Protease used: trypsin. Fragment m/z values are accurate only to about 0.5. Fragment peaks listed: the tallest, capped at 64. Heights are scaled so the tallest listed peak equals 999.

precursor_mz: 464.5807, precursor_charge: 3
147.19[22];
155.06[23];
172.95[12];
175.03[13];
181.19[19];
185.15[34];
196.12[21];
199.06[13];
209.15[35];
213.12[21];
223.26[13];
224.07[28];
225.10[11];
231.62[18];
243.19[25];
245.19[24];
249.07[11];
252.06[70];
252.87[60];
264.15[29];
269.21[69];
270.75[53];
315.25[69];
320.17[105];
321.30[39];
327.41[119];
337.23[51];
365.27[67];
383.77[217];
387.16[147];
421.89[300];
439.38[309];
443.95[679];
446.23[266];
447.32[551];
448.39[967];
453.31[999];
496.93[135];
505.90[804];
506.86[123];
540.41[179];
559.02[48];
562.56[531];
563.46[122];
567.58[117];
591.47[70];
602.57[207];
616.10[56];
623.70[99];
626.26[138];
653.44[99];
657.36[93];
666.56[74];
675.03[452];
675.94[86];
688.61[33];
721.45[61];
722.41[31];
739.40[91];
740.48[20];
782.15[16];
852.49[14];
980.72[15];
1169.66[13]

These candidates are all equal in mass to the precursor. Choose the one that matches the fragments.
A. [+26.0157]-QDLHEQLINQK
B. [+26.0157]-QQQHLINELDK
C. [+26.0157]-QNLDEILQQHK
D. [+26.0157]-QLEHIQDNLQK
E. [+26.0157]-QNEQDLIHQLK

[+26.0157]-QNLDEILQQHK, labeled C. The b and y ion matches total 5 for A, 4 for B, 17 for C, 6 for D and 6 for E.

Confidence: good
Ions assigned: y7(2+) (448.39), y8(2+) (505.90), y9(2+) (562.56), y7-H2O(2+) (439.38), y6(2+) (383.77), y4 (540.41), b5 (626.26), y8-H2O(2+) (496.93), y5(2+) (327.41), y5 (653.44), b10(2+) (623.70), b6 (739.40), b2-NH3 (252.06), b2 (269.21), b3-NH3 (365.27), b6-H2O (721.45), y4(2+) (270.75), b1 (155.06), y1 (147.19), b6 iso1 (740.48), b7 (852.49)